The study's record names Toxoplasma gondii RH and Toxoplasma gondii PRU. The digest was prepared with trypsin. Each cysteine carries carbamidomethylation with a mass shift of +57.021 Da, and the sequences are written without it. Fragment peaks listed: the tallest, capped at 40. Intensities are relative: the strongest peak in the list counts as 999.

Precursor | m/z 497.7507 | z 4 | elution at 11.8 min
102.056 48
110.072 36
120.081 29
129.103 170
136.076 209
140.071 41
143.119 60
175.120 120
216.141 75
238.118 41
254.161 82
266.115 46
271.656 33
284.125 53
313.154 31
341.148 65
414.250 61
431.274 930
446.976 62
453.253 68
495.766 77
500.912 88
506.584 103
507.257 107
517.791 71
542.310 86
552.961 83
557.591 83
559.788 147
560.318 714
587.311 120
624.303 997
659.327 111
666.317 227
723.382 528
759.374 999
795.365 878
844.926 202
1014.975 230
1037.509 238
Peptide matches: {"QTAGLPRPEGEEYEGAKR": "90%"}
Theoretical neutral mass: 1986.9759 Da; Backbone bonds with an ion: 5 of 17; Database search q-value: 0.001; From protein: AP2 domain transcription factor AP2VIIa-9 (BN1205_089180, V4ZG38); Location: 497-514; Residues the ladder does not order: Q1-L5, P6-E12, G15-K17
Annotation: immonium E 102.06, immonium Y 136.08, y1 175.12, y4++ 216.14, internal-PR 254.16, y5-H2O++ 271.66, b3-NH3 284.13, b4-NH3 341.15, y4-NH3 414.25, y4 431.27, y13+++ 506.58, y5-H2O 542.31, b11-H2O++ 559.79, y5 560.32, b12-H2O++ 624.30, y6 723.38, y13++ 759.37